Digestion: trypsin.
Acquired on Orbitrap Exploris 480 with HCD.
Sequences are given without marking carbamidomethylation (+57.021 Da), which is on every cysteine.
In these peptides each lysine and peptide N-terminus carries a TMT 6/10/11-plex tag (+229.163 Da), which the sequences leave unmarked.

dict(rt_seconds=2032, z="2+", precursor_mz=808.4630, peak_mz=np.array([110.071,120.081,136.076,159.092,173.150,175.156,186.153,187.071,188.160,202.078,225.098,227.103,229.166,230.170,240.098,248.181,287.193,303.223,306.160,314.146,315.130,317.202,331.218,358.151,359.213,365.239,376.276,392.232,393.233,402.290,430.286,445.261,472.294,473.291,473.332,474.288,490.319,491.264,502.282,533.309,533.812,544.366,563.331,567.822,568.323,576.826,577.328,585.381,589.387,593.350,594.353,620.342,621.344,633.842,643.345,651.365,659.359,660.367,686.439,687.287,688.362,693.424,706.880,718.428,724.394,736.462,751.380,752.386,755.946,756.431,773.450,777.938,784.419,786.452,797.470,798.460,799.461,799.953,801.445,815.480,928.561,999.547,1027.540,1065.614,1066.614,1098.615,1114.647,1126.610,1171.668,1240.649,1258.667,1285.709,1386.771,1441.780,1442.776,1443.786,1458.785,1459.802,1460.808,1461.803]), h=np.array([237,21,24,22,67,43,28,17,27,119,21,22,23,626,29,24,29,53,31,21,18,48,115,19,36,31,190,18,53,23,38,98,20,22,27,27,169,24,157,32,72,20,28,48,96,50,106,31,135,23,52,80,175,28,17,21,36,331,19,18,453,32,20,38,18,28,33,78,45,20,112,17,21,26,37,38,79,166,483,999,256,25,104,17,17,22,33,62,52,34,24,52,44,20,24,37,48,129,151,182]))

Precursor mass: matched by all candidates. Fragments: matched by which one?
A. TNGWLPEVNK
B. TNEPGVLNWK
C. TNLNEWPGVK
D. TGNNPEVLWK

Which one? A, TNGWLPEVNK.

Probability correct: 99%
Annotated peaks:
immonium W: 159.092
internal-PE: 227.103
intact tag: 230.170
a1: 303.223
b1: 331.218
internal-NGW: 358.151
y1: 376.276
b2: 445.261
y2-17: 473.291
a3: 474.288
y2: 490.319
b3: 502.282
y8-18(2+): 577.328
y3: 589.387
a4: 660.367
b4: 688.362
y4: 718.428
a5: 773.450
b5-17: 784.419
y5-18: 797.470
y5-17: 798.460
p-18(2+): 799.461
p-17(2+): 799.953
b5: 801.445
y5: 815.480
y6: 928.561
a7: 999.547
b7: 1027.540
a8: 1098.615
y7: 1114.647
b8: 1126.610
y8: 1171.668
b9: 1240.649
y9: 1285.709